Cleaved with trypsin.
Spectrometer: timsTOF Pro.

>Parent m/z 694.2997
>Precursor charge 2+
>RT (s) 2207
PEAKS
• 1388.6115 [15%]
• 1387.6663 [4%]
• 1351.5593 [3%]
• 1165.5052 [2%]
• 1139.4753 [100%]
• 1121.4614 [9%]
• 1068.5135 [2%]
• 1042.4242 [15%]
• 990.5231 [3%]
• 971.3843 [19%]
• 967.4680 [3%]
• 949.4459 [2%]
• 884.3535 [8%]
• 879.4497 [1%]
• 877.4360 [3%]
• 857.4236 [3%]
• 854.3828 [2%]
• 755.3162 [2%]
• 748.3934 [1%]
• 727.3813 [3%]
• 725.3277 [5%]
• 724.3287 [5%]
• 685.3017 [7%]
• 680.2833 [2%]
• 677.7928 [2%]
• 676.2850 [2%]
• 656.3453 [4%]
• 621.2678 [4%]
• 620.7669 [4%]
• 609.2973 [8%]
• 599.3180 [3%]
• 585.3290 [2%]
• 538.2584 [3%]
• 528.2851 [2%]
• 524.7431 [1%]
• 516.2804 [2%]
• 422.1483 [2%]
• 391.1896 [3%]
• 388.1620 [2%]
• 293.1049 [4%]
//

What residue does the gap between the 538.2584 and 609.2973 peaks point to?
Here the gap is 71.0389, a match for alanine (A) with its residue mass of 71.0371.

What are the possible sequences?
FTPASC(cam)DAFSER (confidence 0.99)

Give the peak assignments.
{"1139.4753": "y10+", "971.3843": "y8+", "1042.4242": "y9+", "1121.4614": "y10-H2O+", "609.2973": "y5+", "884.3535": "y7+", "724.3287": "y6+", "621.2678": "y11++ 13C", "620.7669": "y11++", "538.2584": "y4+", "391.1896": "y3+"}

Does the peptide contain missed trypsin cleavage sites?
No missed sites.

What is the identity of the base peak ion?
At m/z 1139.4753: y10+, corresponding to the last 10 residues (PASCDAFSER), charge 1+.

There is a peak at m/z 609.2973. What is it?
The ion y5+ accounts for m/z 609.2973: the last 5 residues (AFSER), charge 1+.

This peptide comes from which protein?
Attractin-like isoform X1 (LOC113112894, A0A6P6QM44, Carassius auratus), residues 594 to 605.